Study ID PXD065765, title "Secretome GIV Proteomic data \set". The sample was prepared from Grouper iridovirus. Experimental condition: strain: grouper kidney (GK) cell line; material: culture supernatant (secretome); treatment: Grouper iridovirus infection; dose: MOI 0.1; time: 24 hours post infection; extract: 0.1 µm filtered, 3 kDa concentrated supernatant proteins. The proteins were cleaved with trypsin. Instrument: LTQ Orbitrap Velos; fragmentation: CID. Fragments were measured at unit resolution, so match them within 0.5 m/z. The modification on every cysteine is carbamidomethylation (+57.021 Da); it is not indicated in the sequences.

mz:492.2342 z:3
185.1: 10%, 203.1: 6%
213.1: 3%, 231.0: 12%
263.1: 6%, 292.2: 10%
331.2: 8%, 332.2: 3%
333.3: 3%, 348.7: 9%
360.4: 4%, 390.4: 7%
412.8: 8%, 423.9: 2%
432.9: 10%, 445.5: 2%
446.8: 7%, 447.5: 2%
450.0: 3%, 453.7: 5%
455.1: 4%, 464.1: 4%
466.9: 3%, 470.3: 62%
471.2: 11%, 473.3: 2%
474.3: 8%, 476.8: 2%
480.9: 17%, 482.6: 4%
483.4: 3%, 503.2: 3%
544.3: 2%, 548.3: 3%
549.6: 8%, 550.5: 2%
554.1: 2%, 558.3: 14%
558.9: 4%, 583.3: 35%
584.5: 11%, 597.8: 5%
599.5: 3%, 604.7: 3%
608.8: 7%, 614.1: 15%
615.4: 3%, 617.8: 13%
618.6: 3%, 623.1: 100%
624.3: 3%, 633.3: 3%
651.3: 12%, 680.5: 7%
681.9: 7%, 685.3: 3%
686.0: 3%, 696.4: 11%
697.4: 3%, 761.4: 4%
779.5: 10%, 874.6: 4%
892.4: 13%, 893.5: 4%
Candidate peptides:
- DDEQYKILYCK (confident, 99%)
Modified residues: only the fixed ones; Elemental formula: C65H99N15O22S; Theoretical neutral mass: 1473.6810 Da; Mass error: -0.1 ppm; Bonds covered: 7 of 10; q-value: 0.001; From protein: Fibroblast growth factor 22 (GIV78, Q5GAD8); Protein's organism: Grouper iridovirus; Precursor neutral mass: 1473.681 Da
Interpreted peaks: 203.1: a2 | 213.1: b2-H2O | 231.0: b2 | 292.2: y4^2+ | 348.7: y5^2+ | 412.8: y6^2+ | 446.8: b7^2+ | 470.3: y3 | 558.3: y8^2+ | 583.3: y4 | 584.5: y4 isotope | 623.1: y9^2+ | 633.3: b5-H2O | 651.3: b5 | 680.5: y10^2+ | 696.4: y5 | 697.4: y5 isotope | 761.4: b6-H2O | 779.5: b6 | 892.4: b7 | 893.5: b7 isotope